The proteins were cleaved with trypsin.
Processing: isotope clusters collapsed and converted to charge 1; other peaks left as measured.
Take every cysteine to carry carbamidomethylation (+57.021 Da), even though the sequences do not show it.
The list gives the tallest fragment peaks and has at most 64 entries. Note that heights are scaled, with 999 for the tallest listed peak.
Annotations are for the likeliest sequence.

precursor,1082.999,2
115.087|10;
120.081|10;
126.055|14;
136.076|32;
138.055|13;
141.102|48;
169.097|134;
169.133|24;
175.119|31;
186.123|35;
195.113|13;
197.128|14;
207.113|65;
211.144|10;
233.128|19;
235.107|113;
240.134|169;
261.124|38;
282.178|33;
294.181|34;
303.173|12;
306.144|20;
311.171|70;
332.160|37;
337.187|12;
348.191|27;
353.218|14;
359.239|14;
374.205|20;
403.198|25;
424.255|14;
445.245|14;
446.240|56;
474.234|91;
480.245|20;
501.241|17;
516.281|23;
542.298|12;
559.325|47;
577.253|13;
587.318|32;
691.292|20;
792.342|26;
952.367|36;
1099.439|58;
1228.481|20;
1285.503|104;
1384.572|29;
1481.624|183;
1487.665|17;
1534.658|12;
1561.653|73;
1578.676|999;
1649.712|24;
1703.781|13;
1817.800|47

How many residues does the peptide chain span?
It has 19 residues.

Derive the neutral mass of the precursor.
It is 2163.983 Da, since (m/z − 1.00728) × 2 gives that value.

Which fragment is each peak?
y1 at 175.119, y4 at 577.253, y5 at 691.292, y6 at 792.342, y7 at 952.367, y8 at 1099.439, y9 at 1228.481, y10 at 1285.503, y11 at 1384.572, y12 at 1481.624, y13 at 1578.676, y14 at 1649.712, y16 at 1817.800, b2 at 235.107, b3 at 348.191, b4 at 445.245, b5 at 516.281, b6 at 587.318, y13-NH3 at 1561.653, a2 at 207.113, a6 at 559.325, internal PA-CO at 141.102, internal PA at 169.097, internal PV-CO at 169.133, internal PP at 195.113, internal PV at 197.128, internal LP at 211.144, internal PAA at 240.134, internal PPV at 294.181, internal PAAP at 337.187, internal LPAA at 353.218, internal YLP at 374.205, internal PPVGE at 480.245, imm F at 120.081, imm Y at 136.076

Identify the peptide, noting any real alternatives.
AYLPAAPPVGEFCTNCNQR (prob. 99%)

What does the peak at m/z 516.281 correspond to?
That peak, m/z 516.281, is b5: the first 5 residues (AYLPA), charge 1+.